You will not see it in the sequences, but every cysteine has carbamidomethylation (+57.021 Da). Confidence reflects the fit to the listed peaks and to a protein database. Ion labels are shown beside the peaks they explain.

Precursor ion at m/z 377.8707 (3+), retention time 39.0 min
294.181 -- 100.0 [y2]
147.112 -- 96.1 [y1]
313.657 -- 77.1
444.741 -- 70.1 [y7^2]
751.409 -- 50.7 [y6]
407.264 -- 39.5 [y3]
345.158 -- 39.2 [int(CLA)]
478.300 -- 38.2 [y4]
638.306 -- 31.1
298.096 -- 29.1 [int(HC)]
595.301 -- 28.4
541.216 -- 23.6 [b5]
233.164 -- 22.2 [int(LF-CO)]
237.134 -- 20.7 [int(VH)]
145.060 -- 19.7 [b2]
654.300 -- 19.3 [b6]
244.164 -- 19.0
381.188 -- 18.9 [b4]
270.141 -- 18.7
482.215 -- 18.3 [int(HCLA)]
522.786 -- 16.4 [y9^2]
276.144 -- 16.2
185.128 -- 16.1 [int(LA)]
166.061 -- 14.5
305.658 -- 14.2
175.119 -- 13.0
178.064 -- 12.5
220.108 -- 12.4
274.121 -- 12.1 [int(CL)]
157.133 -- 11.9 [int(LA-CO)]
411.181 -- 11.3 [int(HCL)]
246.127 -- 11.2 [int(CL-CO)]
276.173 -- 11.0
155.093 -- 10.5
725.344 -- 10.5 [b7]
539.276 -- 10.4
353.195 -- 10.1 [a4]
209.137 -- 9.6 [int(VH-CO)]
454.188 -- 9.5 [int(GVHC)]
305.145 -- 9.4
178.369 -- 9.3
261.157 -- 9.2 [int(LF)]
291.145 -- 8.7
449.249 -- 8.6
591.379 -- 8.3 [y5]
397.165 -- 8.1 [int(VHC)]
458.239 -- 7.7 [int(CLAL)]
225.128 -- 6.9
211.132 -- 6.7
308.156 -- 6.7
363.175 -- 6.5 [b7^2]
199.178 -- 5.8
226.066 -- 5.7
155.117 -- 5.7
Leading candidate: SGVHCLALFK
Posterior probability: 0.99
Runners-up: none close
Calculated mass: 1130.5907 Da
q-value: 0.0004
Neutral mass: 1130.590 Da
Stretches of unproven order: none

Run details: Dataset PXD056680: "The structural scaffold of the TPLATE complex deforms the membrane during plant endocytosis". organism=Arabidopsis thaliana. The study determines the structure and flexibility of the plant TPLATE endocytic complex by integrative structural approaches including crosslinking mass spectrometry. Digestion enzyme: trypsin.